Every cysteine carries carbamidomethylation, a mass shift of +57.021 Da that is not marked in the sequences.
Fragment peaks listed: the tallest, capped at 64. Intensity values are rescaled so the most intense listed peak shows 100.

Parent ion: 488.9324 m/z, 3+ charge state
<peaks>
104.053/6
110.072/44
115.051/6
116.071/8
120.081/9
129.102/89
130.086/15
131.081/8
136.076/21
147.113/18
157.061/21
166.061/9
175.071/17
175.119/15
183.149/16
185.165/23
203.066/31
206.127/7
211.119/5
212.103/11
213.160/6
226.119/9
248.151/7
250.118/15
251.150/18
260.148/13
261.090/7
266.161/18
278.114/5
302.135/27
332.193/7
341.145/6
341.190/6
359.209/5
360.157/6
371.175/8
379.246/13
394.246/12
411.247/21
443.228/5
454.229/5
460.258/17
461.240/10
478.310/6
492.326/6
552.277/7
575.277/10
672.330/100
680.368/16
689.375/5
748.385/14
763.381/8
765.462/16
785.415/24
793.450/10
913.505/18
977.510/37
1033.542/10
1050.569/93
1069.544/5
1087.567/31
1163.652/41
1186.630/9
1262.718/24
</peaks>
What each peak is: 147.11 (y1); 131.08 (y2++); 332.19 (y3); 461.24 (y4); 575.28 (y5); 672.33 (y6); 785.42 (y7); 913.51 (y8); 1050.57 (y9); 1163.65 (y10); 1262.72 (y11); 689.38 (y12++); 203.07 (b2); 302.14 (b3); 552.28 (b5); 680.37 (b6); 793.45 (b7); 129.10 (y1-H2O); 130.09 (y1-NH3); 443.23 (y4-H2O); 1033.54 (y9-NH3); 1186.63 (b11-H2O); 175.07 (a2); 765.46 (a7); 185.17 (int(VI-CO)); 212.10 (int(PN)); 213.16 (int(VI)); 251.15 (int(IH)); 266.16 (int(HK)); 341.15 (int(PNE)); 379.25 (int(IHK)); 454.23 (int(IPNE)); 478.31 (int(VIHK)); 492.33 (int(IHKI)); 110.07 (Imm-H)
Proposed peptide: SDVIHKIPNEANK
Assignment confidence: firm
Monoisotopic mass: 1463.7732 Da
Precursor error: +1.5 ppm
Bond coverage: 12 of 12
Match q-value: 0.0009
Protein's organism: Nematostella vectensis
Order taken from the database: none

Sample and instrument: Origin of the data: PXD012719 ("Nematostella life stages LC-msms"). Source species: Nematostella vectensis. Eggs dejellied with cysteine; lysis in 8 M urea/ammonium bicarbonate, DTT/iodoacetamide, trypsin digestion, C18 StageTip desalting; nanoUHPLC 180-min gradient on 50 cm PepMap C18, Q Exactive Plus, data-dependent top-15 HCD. Proteins were subjected to digestion with trypsin. Charge deconvolution was applied to those fragments whose charge was readable.